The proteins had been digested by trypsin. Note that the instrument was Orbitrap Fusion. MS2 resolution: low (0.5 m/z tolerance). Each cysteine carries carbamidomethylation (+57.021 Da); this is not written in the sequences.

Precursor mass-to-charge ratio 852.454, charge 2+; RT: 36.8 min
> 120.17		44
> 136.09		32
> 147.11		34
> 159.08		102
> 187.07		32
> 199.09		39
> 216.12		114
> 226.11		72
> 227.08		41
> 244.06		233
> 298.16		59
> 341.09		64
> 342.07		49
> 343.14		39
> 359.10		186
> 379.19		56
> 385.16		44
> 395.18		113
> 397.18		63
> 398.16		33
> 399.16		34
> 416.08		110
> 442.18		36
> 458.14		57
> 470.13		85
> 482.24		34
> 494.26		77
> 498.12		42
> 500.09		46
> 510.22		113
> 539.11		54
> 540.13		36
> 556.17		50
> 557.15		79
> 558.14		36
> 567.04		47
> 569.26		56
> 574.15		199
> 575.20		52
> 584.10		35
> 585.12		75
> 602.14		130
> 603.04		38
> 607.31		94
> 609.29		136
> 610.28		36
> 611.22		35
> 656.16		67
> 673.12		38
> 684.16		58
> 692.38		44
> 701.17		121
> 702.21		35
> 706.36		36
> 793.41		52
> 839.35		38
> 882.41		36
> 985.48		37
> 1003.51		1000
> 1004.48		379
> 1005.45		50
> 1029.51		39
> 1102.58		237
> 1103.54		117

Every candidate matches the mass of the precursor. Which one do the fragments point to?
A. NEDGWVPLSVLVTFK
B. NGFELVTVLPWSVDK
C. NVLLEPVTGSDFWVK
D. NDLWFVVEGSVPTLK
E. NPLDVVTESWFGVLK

Answer: A, NEDGWVPLSVLVTFK. Matched b and y ions stand at 15 for A, 1 for B, 3 for C, 7 for D and 4 for E.

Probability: 99%
Labelled peaks:
ion	m/z
y1	147.11
immonium W	159.08
a2	216.12
b2-H2O	226.11
b2	244.06
b3-H2O	341.09
b3	359.10
y3	395.18
y7^2+	397.18
b4-NH3	399.16
b4	416.08
y4	494.26
a5	574.15
b5-H2O	584.10
b5-NH3	585.12
b5	602.14
b5 M+1	603.04
y5	607.31
b6-NH3	684.16
b6	701.17
b6 M+1	702.21
y6	706.36
y7	793.41
y9-H2O	985.48
y9	1003.51
y9 M+1	1004.48
y10	1102.58
y10 M+1	1103.54